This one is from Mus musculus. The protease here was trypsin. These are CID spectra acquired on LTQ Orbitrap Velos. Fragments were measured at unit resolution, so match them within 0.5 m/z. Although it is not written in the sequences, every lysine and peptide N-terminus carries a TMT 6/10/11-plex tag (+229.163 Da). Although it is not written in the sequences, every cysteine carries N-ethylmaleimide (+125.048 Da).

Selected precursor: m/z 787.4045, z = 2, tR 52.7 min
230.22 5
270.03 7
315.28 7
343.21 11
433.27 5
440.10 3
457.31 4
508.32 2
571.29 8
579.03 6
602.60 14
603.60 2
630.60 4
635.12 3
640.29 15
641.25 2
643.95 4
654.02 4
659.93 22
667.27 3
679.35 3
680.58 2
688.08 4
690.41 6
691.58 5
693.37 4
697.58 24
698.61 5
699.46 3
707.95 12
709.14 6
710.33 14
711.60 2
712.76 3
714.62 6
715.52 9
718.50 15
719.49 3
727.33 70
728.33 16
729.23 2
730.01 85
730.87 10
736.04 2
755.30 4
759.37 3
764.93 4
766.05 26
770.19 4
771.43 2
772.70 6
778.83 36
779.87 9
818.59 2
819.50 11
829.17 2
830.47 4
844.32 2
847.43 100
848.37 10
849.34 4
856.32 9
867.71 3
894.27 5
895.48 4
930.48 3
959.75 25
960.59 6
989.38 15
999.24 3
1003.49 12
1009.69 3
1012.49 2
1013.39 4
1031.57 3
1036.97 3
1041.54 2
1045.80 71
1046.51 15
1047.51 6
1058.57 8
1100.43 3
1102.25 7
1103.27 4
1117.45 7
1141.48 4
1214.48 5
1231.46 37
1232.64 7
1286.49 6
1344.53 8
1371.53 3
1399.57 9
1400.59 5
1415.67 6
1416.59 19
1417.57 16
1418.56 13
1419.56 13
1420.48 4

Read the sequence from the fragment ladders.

Precursor m/z 787.4045, charge 2+, neutral mass 1572.794 Da.

y series, read from the C-terminus, starting from water plus a proton (19.018):
y ion 727.33: +708.31 = a gap that this step does not resolve
y ion 856.32: +128.99 = E
y ion 1003.49: +147.17 = F
y ion 1117.45: +113.96 = N
y ion 1231.46: +114.01 = N
Final y -> MH+: 342.34 = L/I with the terminal +229.16

b ions in order from the N-terminus, measured from a proton (1.007):
b1 343.21: +342.20 = L/I with the terminal +229.16
b2 457.31: +114.10 = N
b3 571.29: +113.98 = N
b4 718.50: +147.21 = F
b5 847.43: +128.93 = E
b7 1058.57: +211.14 = perhaps N + P (order unknown)
b8 1286.49: +227.92 = C(+125.05)
b9 1399.57: +113.08 = L/I
Going from the last b ion to the whole peptide (MH+ minus water): 156.22 = R

Sequence with mass gaps: LNNFE[211.14]CLR. Any L could be I.

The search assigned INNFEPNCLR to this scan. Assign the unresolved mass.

211.14 = PN (calculated 211.096)
Whole peptide: calculated 1572.792 Da, measured 1572.794.

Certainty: firm, 99%
Peak labels: 315.28 a(1) | 343.21 b(1) | 457.31 b(2) | 571.29 b(3) | 690.41 a(4) | 710.33 y(5)-NH3 | 718.50 b(4) | 719.49 b(4) M+1 | 727.33 y(5) | 728.33 y(5) M+1 | 778.83 precursor-H2O++ | 830.47 b(5)-NH3 | 847.43 b(5) | 848.37 b(5) M+1 | 856.32 y(6) | 1003.49 y(7) | 1041.54 b(7)-NH3 | 1058.57 b(7) | 1100.43 y(8)-NH3 | 1117.45 y(8) | 1214.48 y(9)-NH3 | 1231.46 y(9) | 1232.64 y(9) M+1 | 1286.49 b(8) | 1399.57 b(9) | 1400.59 b(9) M+1